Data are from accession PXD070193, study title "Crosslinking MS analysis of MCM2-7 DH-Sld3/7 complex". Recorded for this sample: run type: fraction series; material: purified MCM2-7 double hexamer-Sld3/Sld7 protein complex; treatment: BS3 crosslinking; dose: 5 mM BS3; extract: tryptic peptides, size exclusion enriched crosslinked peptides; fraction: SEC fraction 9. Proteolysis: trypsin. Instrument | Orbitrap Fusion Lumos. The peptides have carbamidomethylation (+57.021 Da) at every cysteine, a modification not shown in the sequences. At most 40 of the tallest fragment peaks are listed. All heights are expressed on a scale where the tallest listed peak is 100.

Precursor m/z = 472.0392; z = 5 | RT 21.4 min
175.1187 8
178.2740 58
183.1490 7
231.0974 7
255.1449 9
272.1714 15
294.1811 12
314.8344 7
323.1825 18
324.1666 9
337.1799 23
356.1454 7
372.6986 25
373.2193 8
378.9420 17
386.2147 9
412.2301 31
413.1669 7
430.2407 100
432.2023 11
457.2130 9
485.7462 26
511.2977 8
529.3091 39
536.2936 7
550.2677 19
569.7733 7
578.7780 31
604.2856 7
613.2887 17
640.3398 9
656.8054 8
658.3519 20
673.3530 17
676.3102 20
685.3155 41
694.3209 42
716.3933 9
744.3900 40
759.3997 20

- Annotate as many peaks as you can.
  175.1187 (y1), 231.0974 (TE internal), 255.1449 (y2-NH3), 272.1714 (y2), 324.1666 (b8 3+), 337.1799 (b5 2+), 356.1454 (PEE internal), 372.6986 (b6 2+), 373.2193 (y3), 412.2301 (y4-H2O), 413.1669 (PEEG internal), 430.2407 (y4), 485.7462 (b8 2+), 511.2977 (y5-H2O), 529.3091 (y5), 536.2936 (b4), 550.2677 (b9 2+), 569.7733 (b10-H2O 2+), 578.7780 (b10 2+), 613.2887 (b11-H2O 2+), 640.3398 (y6-H2O), 656.8054 (b12-H2O 2+), 658.3519 (y6), 673.3530 (b5), 685.3155 (b13-H2O 2+), 694.3209 (b13 2+), 716.3933 (a6), 744.3900 (b6), 759.3997 (y7)

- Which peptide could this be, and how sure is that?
  REHLHAPEEGSSGPLTEVGTPR
Certainty: 99%

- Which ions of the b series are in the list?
  b4, b5, b6, b8, b9, b10 and b13.

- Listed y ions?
  y1, y2, y3, y4, y5, y6 and y7.